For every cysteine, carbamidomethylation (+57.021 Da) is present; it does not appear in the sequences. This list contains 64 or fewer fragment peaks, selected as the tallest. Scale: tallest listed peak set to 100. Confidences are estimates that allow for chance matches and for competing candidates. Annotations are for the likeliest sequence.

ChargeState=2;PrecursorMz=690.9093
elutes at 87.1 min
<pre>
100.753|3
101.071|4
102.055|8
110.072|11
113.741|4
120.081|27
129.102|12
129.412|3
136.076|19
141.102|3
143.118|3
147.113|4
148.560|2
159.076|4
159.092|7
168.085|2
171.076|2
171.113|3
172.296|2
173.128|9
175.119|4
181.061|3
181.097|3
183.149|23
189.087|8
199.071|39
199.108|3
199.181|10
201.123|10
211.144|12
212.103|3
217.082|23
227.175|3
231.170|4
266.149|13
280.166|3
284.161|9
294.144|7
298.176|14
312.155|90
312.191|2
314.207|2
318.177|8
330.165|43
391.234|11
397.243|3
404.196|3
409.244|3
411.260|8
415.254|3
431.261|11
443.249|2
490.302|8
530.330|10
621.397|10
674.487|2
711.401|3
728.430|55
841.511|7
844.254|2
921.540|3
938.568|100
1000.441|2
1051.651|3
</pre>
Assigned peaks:
* 147.113 = y1
* 318.177 = y3
* 431.261 = y4
* 530.330 = y5
* 728.430 = y7
* 841.511 = y8
* 938.568 = y9
* 1051.651 = y10
* 217.082 = b2
* 330.165 = b3
* 443.249 = b4
* 129.102 = y1-H2O
* 711.401 = y7-NH3
* 921.540 = y9-NH3
* 199.071 = b2-H2O
* 312.155 = b3-H2O
* 102.055 = a1
* 189.087 = a2
* 415.254 = a4
* 143.118 = int. LG-CO
* 171.113 = int. LG
* 173.128 = int. SL-CO
* 181.097 = int. PT-H2O
* 183.149 = int. LP-CO
* 199.108 = int. PT
* 199.181 = int. LL-CO
* 201.123 = int. SL
* 211.144 = int. LP
* 227.175 = int. LL
* 280.166 = int. PTV-H2O
* 298.176 = int. PTV
* 312.191 = int. LPT
* 314.207 = int. SLL
* 409.244 = int. PLPT
* 411.260 = int. SLLP
* 621.397 = int. PLPTVL
Peptide call: ESLLPLPTVLGNK
Match probability: 0.99
Modifications: none; Elemental formula: C63H109N15O19; Intensity explained: 77%; Bonds covered: 9 of 12; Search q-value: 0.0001; Precursor neutral mass: 1379.804 Da; Order not shown by the fragments: E1-S2, P7-T8, G11-N12

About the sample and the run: Protein digestion was performed with trypsin. What were the spectra measured on? Q Exactive.